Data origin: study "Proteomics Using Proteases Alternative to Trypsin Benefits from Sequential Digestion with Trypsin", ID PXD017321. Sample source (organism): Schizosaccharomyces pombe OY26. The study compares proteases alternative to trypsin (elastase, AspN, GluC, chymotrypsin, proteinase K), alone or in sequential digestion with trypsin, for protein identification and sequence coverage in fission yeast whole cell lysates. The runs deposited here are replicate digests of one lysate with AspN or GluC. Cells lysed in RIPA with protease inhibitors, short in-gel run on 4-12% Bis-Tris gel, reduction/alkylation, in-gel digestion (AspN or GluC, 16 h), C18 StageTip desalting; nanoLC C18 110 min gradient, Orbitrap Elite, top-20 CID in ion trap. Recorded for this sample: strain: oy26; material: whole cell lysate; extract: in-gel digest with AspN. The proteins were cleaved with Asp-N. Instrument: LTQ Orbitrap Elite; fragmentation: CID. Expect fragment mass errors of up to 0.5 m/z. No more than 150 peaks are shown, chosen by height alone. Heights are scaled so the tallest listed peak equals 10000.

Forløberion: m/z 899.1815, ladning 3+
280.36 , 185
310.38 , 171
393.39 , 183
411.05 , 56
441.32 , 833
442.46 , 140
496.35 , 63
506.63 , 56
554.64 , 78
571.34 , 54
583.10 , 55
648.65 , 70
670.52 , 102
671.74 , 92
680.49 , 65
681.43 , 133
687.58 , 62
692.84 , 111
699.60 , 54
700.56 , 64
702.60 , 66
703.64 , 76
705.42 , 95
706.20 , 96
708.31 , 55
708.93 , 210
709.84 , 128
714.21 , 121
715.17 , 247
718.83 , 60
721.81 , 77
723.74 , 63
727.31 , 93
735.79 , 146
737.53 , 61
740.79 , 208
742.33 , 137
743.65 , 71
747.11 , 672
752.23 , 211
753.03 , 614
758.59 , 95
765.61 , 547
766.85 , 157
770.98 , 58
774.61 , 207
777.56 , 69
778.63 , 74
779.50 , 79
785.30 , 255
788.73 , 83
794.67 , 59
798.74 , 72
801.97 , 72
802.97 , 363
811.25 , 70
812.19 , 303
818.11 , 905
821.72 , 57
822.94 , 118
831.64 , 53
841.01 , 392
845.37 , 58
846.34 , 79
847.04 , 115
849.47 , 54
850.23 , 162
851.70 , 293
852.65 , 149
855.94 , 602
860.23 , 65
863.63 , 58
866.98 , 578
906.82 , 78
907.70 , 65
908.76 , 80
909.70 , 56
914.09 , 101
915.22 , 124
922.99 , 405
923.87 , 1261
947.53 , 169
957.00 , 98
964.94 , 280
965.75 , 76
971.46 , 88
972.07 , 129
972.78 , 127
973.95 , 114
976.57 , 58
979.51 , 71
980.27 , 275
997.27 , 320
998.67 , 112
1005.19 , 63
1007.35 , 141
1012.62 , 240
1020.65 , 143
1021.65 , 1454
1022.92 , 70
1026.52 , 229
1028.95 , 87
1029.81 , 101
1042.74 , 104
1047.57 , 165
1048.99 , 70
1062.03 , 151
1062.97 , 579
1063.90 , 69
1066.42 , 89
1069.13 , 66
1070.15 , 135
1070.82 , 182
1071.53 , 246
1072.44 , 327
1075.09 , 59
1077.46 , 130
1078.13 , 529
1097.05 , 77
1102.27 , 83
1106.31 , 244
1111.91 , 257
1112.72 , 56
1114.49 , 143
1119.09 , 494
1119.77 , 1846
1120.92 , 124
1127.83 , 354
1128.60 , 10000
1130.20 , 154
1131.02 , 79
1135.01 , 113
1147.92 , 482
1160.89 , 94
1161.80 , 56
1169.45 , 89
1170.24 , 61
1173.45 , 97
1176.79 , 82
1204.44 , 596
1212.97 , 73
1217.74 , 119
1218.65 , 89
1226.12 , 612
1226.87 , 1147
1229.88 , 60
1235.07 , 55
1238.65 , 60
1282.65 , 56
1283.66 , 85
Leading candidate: DREGIVKAYKELEAELPVTIPVII
P(correct): 0.99
Runners-up: none close
Elemental formula: C124H207N29O37
Precursor error: +0.7 ppm
Matched intensity: 39%
Species: Schizosaccharomyces pombe
Order not fixed by the main ion series: D1-L16, P17-T19, P21-V22
Fragment ions:
441.32	y4
851.70	y8
922.99	b16²⁺
1071.53	b19²⁺
1128.60	b20²⁺
1226.12	b22²⁺
818.11	b22³⁺
1119.77	y20²⁺ or b20-NH3²⁺
442.46	y4 13C
852.65	y8 13C